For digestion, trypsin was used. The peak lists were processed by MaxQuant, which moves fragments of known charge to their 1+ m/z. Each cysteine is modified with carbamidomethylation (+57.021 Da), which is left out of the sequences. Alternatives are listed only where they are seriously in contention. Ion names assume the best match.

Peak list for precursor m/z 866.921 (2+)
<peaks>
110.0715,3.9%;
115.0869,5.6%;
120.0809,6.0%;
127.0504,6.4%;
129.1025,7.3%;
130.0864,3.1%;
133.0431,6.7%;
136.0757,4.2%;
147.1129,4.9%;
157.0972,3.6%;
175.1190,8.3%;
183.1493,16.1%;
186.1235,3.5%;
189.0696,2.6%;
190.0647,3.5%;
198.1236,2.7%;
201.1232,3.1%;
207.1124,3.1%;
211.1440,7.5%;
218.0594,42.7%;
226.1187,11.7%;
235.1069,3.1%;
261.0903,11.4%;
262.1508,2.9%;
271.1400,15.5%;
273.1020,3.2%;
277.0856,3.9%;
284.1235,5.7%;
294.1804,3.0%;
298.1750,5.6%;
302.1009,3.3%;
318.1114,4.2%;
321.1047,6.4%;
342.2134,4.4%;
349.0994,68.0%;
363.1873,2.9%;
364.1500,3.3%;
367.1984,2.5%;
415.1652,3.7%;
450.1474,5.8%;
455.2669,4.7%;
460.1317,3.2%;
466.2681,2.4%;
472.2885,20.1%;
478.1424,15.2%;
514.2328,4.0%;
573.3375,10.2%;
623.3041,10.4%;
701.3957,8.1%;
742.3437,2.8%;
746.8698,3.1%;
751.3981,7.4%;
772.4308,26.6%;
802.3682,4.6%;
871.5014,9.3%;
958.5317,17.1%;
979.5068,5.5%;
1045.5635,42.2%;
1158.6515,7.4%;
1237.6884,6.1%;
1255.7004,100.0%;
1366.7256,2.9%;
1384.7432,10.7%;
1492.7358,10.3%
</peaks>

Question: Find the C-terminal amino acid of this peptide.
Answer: R, that is, arginine.

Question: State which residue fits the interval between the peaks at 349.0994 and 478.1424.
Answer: Observed 129.0430, residue mass 129.0426, matched to glutamate (E).

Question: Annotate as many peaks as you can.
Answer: a1 = 133.04; y1 = 175.12; int. PI-CO = 183.15; int. GM = 189.07; a2 = 190.06; int. IS = 201.12; int. PI = 211.14; b2 = 218.06; int. ME = 261.09; y2 = 262.15; int. PIS = 298.18; int. GME = 318.11; a3 = 321.10; b3 = 349.10; int. GMEP = 415.17; a4 = 450.15; b4-H2O = 460.13; y4 = 472.29; b4 = 478.14; y5 = 573.34; y6 = 701.40; y7 = 772.43; y8 = 871.50; y9 = 958.53; y10 = 1045.56; y11 = 1158.65; y12-H2O = 1237.69; y12 = 1255.70; y13-H2O = 1366.73; y13 = 1384.74

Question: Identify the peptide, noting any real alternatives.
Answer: CGMEPISSVAQTPLSR - confident

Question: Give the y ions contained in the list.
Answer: y1, y2, y4, y5, y6, y7, y8, y9, y10, y11, y12 and y13.

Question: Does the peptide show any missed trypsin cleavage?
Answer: Missed sites: 0.

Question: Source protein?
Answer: DNA-directed RNA polymerase subunit beta (LOC118270423, A0A9R0DVK6, Spodoptera frugiperda), residues 537 to 552 (other genes whose proteins hold it: 1).